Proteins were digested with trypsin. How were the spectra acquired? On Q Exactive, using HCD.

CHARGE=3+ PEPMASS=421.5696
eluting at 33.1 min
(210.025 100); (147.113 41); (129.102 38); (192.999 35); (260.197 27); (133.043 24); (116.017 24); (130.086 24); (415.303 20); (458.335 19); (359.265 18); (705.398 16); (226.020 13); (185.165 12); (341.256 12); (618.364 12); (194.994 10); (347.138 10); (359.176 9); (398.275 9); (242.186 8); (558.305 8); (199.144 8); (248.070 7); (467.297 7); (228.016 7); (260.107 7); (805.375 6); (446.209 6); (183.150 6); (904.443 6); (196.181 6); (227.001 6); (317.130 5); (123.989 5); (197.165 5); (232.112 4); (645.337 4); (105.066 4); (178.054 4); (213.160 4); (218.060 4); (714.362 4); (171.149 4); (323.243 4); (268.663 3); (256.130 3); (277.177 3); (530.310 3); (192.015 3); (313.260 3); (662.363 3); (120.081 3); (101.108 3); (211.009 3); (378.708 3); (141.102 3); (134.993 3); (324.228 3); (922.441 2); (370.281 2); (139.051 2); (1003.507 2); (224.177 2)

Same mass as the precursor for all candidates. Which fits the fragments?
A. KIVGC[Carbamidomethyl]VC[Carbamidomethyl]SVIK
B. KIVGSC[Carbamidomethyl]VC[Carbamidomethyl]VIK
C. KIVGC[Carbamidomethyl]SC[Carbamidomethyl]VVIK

C

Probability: 99%
Matched peaks: 101.108 a(1), 129.102 y(1)-H2O, 130.086 y(1)-NH3, 133.043 imm(C(cam)), 147.113 y(1), 224.177 b(2)-H2O, 242.186 b(2), 260.197 y(2), 313.260 a(3), 317.130 VGC[Carbamidomethyl] internal, 323.243 b(3)-H2O, 324.228 b(3)-NH3, 341.256 b(3), 347.138 SC[Carbamidomethyl]V internal, 359.176 C[Carbamidomethyl]VV internal, 359.265 y(3), 370.281 a(4), 398.275 b(4), 446.209 SC[Carbamidomethyl]VV internal, 458.335 y(4), 530.310 a(5), 558.305 b(5), 618.364 y(5), 645.337 b(6), 705.398 y(6), 805.375 b(7), 904.443 b(8), 922.441 y(8), 1003.507 b(9)